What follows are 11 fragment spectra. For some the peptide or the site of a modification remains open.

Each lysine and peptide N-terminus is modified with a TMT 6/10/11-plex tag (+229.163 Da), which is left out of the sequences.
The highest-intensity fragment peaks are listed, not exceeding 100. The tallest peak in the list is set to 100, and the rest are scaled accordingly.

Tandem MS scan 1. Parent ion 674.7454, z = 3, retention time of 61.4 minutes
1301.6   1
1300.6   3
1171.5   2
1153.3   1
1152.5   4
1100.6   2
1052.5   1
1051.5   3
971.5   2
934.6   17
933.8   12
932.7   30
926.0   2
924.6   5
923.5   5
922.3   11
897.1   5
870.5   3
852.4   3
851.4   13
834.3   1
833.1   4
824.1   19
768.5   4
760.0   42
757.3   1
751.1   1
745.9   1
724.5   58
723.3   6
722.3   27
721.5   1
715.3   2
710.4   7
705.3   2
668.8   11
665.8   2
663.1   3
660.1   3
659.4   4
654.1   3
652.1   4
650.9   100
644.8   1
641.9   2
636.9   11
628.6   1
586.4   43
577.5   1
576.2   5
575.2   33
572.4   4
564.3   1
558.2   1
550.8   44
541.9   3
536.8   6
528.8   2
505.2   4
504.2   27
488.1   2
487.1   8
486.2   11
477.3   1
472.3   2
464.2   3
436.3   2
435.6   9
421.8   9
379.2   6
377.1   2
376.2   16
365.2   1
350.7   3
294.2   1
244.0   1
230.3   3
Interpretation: KATLETPTFAQK
Probability: 0.98
Modifications: only the fixed ones | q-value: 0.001 | From protein: GTPase-activating Rap/Ran-GAP domain-like protein 3 (GARNL3, Q5VVW2) | Residues the ladder does not order: K1-T8
Assignments: 376.2 [y1+], 377.1 [y1+ isotope], 486.2 [y2-H2O+], 504.2 [y2+], 505.2 [y2+ isotope], 575.2 [y3+], 576.2 [y3+ isotope], 641.9 [b8-H2O++], 650.9 [b8++], 668.8 [precursor-H2O+++], 722.3 [y4+], 723.3 [y4+ isotope], 724.5 [b9++], 760.0 [b10++], 824.1 [b11++], 1300.6 [b8+], 1301.6 [b8+ isotope]

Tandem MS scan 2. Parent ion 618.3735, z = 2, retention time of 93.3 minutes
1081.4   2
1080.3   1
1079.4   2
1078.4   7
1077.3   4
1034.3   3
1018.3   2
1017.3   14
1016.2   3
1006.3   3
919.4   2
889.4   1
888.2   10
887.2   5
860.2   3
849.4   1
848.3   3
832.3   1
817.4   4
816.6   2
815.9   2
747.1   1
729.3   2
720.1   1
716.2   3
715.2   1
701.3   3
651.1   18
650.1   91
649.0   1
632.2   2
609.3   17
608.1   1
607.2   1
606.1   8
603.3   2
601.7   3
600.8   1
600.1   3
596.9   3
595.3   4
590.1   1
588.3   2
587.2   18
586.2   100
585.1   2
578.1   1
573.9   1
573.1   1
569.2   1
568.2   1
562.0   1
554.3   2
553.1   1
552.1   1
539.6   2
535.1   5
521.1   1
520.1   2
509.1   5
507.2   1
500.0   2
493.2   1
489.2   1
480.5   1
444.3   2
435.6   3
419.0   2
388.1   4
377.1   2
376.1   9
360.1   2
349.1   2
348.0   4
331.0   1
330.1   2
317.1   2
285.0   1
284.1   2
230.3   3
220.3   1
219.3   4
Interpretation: SAFDPLK
Probability: 0.98
Modifications: only the fixed ones | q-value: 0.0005 | From protein: Protein TFG (TFG, Q92734) | Residues the ladder does not order: S1-A2, P5-L6
Assignments: 376.1 [y1+], 377.1 [y1+ isotope], 388.1 [b2+], 535.1 [b3+], 586.2 [y3+], 587.2 [y3+ isotope], 609.3 [precursor-H2O++], 650.1 [b4+], 651.1 [b4+ isotope], 701.3 [y4+], 848.3 [y5+], 849.4 [y5+ isotope], 860.2 [b6+]

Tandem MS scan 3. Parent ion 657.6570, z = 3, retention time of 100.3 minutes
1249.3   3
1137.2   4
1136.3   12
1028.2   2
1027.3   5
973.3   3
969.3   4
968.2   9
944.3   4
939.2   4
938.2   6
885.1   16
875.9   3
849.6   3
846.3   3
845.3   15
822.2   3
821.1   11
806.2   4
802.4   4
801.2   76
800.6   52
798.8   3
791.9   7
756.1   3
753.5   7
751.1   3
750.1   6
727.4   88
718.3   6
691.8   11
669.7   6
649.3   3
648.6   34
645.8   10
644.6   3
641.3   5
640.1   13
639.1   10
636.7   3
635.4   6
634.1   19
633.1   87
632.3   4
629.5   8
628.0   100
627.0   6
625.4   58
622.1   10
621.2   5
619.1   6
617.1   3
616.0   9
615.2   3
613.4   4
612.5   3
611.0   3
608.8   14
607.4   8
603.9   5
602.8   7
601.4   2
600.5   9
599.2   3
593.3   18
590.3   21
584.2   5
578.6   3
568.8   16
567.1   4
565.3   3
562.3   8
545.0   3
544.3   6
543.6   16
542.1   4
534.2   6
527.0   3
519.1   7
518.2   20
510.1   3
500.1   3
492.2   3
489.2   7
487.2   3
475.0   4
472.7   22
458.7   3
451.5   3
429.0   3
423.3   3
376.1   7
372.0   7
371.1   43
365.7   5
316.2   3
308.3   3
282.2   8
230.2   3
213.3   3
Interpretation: SSASAPDVDD(-h2o)PEAFPALA
Probability: 0.20
Alternatives: SSASAPDVD(-h2o)DPEAFPALA (0.15); anything else (0.65)
Assignments, assuming the first: 371.1 [y4+], 372.0 [y4+ isotope], 376.1 [a2+], 472.7 [b8++], 518.2 [y5+], 519.1 [y5+ isotope], 562.3 [b4+], 633.1 [b5+], 634.1 [b5+ isotope], 691.8 [b12++], 727.4 [b13++], 801.2 [b14++], 845.3 [b7+], 846.3 [b7+ isotope], 885.1 [b16++], 944.3 [b8+], 1027.3 [y10+], 1028.2 [y10+ isotope]

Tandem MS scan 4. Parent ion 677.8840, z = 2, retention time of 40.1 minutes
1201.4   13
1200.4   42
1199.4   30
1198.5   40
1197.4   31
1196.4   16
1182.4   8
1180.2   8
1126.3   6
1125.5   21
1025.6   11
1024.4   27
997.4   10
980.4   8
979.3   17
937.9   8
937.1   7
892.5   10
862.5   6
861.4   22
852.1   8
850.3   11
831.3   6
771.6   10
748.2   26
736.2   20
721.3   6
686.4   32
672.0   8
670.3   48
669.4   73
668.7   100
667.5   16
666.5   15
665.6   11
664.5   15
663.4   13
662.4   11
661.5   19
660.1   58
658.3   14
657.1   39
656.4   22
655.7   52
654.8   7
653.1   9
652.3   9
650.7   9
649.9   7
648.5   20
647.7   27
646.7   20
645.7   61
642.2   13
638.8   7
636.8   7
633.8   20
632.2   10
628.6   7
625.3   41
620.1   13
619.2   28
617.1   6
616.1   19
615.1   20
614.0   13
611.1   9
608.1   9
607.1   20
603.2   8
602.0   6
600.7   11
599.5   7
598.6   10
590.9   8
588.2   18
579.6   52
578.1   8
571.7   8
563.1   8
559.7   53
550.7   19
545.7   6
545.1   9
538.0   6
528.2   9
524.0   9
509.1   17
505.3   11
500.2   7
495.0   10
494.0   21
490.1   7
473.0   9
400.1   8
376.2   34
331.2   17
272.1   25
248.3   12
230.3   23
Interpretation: TYIENEK
Probability: 0.98
Modifications: only the fixed ones | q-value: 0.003 | From protein: Dolichyl-diphosphooligosaccharide--protein glycosyltransferase subunit 1 (RPN1, P04843) | Residues the ladder does not order: none
Assignments: 331.2 [b1+], 376.2 [y1+], 494.0 [b2+], 505.3 [y2+], 607.1 [b3+], 608.1 [b3+ isotope], 619.2 [y3+], 620.1 [y3+ isotope], 668.7 [precursor-H2O++], 736.2 [b4+], 748.2 [y4+], 850.3 [b5+], 861.4 [y5+], 862.5 [y5+ isotope], 1024.4 [y6+]

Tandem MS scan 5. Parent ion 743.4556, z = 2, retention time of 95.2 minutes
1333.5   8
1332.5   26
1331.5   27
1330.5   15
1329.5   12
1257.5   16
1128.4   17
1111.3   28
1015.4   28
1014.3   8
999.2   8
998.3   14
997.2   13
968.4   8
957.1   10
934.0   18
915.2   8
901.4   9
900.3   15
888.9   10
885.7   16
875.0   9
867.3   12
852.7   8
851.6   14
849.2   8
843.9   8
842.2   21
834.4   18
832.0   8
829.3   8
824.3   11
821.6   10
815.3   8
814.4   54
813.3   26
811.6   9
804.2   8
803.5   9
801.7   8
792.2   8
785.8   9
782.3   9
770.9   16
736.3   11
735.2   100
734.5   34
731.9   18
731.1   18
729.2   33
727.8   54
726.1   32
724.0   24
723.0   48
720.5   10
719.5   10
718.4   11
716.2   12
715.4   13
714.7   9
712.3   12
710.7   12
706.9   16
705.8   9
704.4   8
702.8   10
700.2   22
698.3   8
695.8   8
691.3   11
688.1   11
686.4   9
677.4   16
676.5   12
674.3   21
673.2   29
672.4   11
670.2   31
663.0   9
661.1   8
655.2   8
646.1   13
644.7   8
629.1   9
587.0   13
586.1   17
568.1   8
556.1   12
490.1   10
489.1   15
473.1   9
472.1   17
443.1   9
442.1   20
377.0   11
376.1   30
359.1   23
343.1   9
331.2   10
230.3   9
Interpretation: QGGLN(deam)LSPLK
Probability: 0.80
Alternatives: Q(deam)GGLNLSPLK (0.10); EINSPNLLK (0.05)
From protein: Protein CMSS1 (CMSS1, Q9BQ75)
Assignments, assuming the first: 359.1 [y1-NH3+], 376.1 [y1+], 377.0 [y1+ isotope], 472.1 [b3+], 489.1 [y2+], 586.1 [y3+], 673.2 [y4+], 700.2 [b5+], 734.5 [precursor-H2O++], 735.2 [precursor-NH3++], 813.3 [b6+], 900.3 [b7+], 1014.3 [y7+], 1128.4 [y9+]

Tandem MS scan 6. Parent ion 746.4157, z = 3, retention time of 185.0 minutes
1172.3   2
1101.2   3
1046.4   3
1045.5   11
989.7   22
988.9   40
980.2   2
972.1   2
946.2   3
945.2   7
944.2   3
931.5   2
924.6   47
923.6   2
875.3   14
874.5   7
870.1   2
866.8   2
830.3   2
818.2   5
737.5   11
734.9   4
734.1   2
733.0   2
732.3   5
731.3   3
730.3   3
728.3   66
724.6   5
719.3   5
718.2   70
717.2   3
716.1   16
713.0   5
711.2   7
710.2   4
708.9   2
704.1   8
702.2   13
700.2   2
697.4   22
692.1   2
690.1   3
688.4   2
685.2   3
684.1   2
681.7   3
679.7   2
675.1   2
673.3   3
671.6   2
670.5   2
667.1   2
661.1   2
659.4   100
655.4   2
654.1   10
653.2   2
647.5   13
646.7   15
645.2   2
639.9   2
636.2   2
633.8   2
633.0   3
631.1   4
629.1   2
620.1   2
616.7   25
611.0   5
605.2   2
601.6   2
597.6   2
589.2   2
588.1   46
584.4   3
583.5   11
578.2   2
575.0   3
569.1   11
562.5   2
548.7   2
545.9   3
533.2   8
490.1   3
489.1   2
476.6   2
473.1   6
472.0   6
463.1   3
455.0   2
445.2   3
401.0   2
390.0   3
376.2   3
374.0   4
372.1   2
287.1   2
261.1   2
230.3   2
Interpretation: RPGLEGLLAGVDNNLVELE
Probability: 0.99
Modifications: only the fixed ones | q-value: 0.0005 | From protein: E3 ubiquitin-protein ligase TRIM56 (TRIM56, Q9BRZ2) | Residues the ladder does not order: R1-A9, G10-V11, D12-N13, N14-L15
Assignments: 261.1 [y2+], 569.1 [b9++], 646.7 [b11++], 716.1 [y6+], 717.2 [y6+ isotope], 875.3 [b15++], 924.6 [b16++], 988.9 [b17++], 1045.5 [b18++]

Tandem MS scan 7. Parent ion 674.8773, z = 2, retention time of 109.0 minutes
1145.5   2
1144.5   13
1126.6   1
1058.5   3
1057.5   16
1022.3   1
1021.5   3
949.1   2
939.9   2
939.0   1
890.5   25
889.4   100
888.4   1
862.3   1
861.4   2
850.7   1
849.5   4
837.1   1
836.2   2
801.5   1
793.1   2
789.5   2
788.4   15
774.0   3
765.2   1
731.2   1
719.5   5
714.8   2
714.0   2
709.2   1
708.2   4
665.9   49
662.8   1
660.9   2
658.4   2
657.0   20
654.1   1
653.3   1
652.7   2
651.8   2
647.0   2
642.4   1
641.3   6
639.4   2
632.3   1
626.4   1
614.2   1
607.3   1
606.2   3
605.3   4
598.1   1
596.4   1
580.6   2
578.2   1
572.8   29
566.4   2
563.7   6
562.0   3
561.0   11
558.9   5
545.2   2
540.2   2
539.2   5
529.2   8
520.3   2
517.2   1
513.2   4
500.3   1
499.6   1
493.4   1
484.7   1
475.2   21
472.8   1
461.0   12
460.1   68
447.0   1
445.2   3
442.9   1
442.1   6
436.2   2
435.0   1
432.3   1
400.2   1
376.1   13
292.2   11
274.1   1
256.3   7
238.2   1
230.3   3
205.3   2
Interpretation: AVLQFTPASW
Probability: 0.99
Modifications: only the fixed ones | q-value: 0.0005 | From protein: Phosphatidylserine synthase 1 (PTDSS1, P48651) | Residues the ladder does not order: A1-L3, P7-A8
Assignments: 292.2 [y2+], 442.1 [y4-H2O+], 442.9 [y4-H2O+ isotope], 460.1 [y4+], 461.0 [y4+ isotope], 513.2 [b3+], 561.0 [y5+], 562.0 [y5+ isotope], 641.3 [b4+], 642.4 [b4+ isotope], 665.9 [precursor-H2O++], 708.2 [y6+], 709.2 [y6+ isotope], 788.4 [b5+], 789.5 [b5+ isotope], 889.4 [b6+], 890.5 [b6+ isotope], 1057.5 [b8+], 1058.5 [b8+ isotope], 1144.5 [b9+], 1145.5 [b9+ isotope]

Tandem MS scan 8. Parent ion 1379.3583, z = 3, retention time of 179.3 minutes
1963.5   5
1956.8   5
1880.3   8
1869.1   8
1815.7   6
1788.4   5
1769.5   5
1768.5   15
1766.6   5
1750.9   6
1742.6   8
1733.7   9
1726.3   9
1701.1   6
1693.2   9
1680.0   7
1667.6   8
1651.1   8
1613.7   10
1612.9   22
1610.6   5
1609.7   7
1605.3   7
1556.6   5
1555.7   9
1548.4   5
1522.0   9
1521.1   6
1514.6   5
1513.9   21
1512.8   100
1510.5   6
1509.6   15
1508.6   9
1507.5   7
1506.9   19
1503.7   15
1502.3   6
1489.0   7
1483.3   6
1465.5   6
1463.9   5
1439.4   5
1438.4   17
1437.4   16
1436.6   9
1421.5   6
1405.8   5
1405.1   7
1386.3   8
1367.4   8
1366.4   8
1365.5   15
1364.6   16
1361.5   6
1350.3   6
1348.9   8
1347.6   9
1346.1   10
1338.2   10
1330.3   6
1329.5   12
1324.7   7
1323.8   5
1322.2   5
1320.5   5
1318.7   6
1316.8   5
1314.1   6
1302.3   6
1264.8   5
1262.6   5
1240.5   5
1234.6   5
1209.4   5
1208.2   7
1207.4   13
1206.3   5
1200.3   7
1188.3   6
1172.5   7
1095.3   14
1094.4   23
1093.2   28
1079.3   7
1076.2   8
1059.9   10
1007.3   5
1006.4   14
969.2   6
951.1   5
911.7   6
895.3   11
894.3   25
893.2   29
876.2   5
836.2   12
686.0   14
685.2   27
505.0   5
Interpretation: ASAPEPPAEEEVATGTTSASDDLEALGTLSLGTTEEK as its M+3 isotope
Probability: 0.90
Modifications: only the fixed ones | From protein: NCK-interacting protein with SH3 domain (NCKIPSD, Q9NZQ3) | Residues the ladder does not order: A1-E5, P6-E9, E10-V12, T14-G15, T17-L26, G27-T28, T33-E35, E36-K37
Assignments: 505.0 [y2+], 685.2 [b5+], 836.2 [y5+], 876.2 [y6-NH3+], 893.2 [y6+], 1006.4 [y7+], 1007.3 [y7+ isotope], 1079.3 [b9+], 1093.2 [y8+], 1234.6 [y22++], 1347.6 [y11-NH3+], 1348.9 [y25++], 1364.6 [y11+], 1365.5 [y11+ isotope], 1436.6 [b12+], 1463.9 [b28++], 1507.5 [b13+], 1766.6 [b16+]

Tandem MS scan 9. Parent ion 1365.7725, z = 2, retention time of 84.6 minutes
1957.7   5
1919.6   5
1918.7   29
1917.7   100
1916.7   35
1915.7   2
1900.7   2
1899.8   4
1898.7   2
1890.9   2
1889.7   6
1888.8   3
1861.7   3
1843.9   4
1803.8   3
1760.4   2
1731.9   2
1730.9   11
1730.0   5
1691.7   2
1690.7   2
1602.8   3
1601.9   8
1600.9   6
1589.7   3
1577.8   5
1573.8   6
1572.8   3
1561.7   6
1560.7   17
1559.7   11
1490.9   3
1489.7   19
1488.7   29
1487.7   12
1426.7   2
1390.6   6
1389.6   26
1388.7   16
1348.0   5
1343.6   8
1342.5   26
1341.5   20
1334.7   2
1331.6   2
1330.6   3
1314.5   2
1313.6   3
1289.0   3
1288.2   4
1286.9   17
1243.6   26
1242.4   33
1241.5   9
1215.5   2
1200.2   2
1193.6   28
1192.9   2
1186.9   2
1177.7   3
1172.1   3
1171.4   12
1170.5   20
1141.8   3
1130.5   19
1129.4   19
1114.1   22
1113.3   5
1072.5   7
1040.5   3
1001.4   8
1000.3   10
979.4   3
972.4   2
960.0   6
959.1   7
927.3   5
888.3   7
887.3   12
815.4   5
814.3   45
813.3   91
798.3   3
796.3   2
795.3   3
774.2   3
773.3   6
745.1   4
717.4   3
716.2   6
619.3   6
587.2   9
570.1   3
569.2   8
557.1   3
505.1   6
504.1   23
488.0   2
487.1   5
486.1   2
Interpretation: DLEGENIEIVFAKPPDQK as its M+1 isotope
Probability: 0.95
Modifications: only the fixed ones | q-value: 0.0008 | From protein: Heterogeneous nuclear ribonucleoprotein Q (SYNCRIP, O60506) | Residues the ladder does not order: L2-E3, G4-E5, Q17-K18
Assignments: 486.1 [y2-H2O+], 487.1 [y2-NH3+], 488.0 [y2-NH3+ isotope], 504.1 [y2+], 505.1 [y2+ isotope], 569.2 [b3-H2O+], 587.2 [b3+], 619.3 [y3+], 716.2 [y4+], 717.4 [y4+ isotope], 773.3 [b5+], 774.2 [b5+ isotope], 795.3 [y5-H2O+], 813.3 [y5+], 814.3 [y5+ isotope], 887.3 [b6+], 888.3 [b6+ isotope], 972.4 [a7+], 1000.3 [b7+], 1001.4 [b7+ isotope], 1129.4 [b8+], 1170.5 [y6+], 1171.4 [y6+ isotope], 1193.6 [y17++], 1241.5 [y7+], 1242.4 [b9+], 1243.6 [b9+ isotope], 1313.6 [a10+], 1341.5 [b10+], 1388.7 [y8+], 1487.7 [y9+], 1488.7 [b11+], 1489.7 [b11+ isotope], 1559.7 [b12+], 1600.9 [y10+], 1730.0 [y11+], 1916.7 [b13+]

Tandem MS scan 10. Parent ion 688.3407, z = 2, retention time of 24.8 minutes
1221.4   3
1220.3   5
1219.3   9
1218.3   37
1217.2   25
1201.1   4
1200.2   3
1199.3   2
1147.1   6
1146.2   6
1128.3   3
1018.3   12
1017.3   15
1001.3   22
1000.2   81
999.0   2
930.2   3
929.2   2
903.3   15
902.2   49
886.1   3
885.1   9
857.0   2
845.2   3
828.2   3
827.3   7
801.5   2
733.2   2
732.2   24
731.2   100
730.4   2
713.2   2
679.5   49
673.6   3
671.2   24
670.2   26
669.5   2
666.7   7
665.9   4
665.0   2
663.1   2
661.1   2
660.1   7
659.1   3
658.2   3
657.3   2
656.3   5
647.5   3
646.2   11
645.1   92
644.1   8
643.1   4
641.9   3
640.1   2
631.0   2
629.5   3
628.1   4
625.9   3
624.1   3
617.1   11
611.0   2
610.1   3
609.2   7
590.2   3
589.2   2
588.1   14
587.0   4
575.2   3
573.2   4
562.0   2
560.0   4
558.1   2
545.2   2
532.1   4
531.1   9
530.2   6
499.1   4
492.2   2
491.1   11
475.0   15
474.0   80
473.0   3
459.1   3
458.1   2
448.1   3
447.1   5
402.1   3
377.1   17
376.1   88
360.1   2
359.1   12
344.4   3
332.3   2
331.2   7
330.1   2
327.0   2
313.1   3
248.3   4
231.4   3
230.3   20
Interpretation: EDGNEED(-h2o)K
Probability: 0.30
Alternatives: EDGNE(-h2o)EDK (0.30); EDGNEE(-h2o)DK (0.30)
From protein: Y-box-binding protein 1 (YBX1, P67809)
Assignments, assuming the first: 359.1 [b1+ or y1-NH3+], 376.1 [y1+], 377.1 [y1+ isotope], 474.0 [b2+], 475.0 [b2+ isotope], 531.1 [b3+], 532.1 [b3+ isotope], 628.1 [b4-NH3+], 645.1 [b4+], 646.2 [b4+ isotope], 679.5 [precursor-H2O++], 713.2 [y4-H2O+], 731.2 [y4+], 732.2 [y4+ isotope], 827.3 [y5-H2O+], 845.2 [y5+], 902.2 [y6+], 1000.2 [b7+], 1001.3 [b7+ isotope], 1017.3 [y7+], 1018.3 [y7+ isotope]

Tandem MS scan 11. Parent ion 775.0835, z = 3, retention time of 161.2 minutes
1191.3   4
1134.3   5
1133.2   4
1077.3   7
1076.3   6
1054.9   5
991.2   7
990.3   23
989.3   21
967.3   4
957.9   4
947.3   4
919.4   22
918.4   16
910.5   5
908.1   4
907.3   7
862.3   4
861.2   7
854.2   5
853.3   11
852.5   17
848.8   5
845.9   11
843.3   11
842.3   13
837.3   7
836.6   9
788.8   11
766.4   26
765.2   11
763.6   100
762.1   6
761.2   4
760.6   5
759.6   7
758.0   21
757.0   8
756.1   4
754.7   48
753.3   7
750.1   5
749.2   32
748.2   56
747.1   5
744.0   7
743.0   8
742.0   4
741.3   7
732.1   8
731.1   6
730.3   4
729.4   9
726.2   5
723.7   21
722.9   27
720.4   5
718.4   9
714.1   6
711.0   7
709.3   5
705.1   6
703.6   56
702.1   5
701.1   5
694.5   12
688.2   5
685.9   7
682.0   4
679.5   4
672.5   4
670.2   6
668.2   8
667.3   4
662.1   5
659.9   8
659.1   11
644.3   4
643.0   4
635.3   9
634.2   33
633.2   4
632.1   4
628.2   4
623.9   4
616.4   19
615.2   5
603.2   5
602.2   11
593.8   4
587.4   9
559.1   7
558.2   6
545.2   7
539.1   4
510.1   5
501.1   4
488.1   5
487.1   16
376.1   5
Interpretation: LEQELFSGGNTGINFE(-h2o)K
Probability: 0.90
Modifications: dehydration on E16 | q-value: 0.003 | Residues the ladder does not order: L1-L5, S7-T11
Assignments: 376.1 [y1+], 487.1 [y2+], 488.1 [y2+ isotope], 634.2 [y3+], 635.3 [y3+ isotope], 703.6 [b11++], 722.9 [b12-H2O++], 741.3 [y12++], 748.2 [y4+], 749.2 [y4+ isotope], 788.8 [b13++ or y13-H2O++], 842.3 [b5+], 845.9 [b14++], 861.2 [y5+], 918.4 [y6+], 989.3 [b6+]

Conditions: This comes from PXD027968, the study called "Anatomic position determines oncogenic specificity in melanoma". Sampled organism(s): Homo sapiens. Sample details: strain: WM3918; material: melanoma cells; genotype: CRKL overexpression; extract: anti-V5 immunoprecipitation; multiplexed groups: V5-tagged CRKL bait (6 replicates) and untagged CRKL control (5 replicates). Proteolytic enzyme: trypsin. Spectra from Orbitrap Fusion Lumos, fragmentation method CID. MS2 resolution: low (0.5 m/z tolerance).